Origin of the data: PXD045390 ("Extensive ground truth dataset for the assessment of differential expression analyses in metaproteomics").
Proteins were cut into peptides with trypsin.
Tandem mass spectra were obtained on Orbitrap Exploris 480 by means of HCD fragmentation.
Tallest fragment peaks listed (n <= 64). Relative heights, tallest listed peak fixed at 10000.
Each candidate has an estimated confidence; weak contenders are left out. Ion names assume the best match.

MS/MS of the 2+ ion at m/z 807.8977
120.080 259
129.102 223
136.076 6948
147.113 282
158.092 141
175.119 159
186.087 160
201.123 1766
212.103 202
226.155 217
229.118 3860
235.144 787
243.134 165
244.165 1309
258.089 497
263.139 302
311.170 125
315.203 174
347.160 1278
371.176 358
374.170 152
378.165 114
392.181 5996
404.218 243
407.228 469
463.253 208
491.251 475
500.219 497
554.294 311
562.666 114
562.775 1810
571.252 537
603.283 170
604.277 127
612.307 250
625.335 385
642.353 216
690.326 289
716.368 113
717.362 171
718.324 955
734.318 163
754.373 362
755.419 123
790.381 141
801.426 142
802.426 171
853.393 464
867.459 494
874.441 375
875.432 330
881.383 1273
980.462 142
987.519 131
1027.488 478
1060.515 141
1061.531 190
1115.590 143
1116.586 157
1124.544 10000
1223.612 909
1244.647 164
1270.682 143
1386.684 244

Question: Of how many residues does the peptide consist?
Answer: 13 residues.

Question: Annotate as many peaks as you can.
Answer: 147.113 (y1), 244.165 (y2), 407.228 (y3), 554.294 (y4), 625.335 (y5), 754.373 (y6), 867.459 (y7), 1027.488 (y8), 1124.544 (y9), 562.775 (y9²⁺), 1223.612 (y10), 612.307 (y10²⁺), 1386.684 (y11), 229.118 (b2), 392.181 (b3), 491.251 (b4), 129.102 (y1-H2O), 226.155 (y2-H2O), 374.170 (b3-H2O), 201.123 (a2), 463.253 (a4), 235.144 (internal YV-CO), 243.134 (internal LE), 258.089 (internal PC[+57.0215]), 263.139 (internal YV), 371.176 (internal PC[+57.0215]L), 500.219 (internal PC[+57.0215]LE), 571.252 (internal PC[+57.0215]LEA), 718.324 (internal PC[+57.0215]LEAF), 120.080 (imm(F)), 136.076 (imm(Y))

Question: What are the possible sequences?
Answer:
* DLYVPC[+57.0215]LEAFYPK, probability 99%

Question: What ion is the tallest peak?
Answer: m/z 1124.544 corresponds to y9, i.e. the last 9 residues (PCLEAFYPK), charge 1+.

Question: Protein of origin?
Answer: Methyltransferase (RL2915, Q1MF69, Rhizobium johnstonii), residues 177 to 189; the same sequence is also encoded elsewhere (other genes: 7).

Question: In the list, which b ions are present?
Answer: b2, b3 and b4.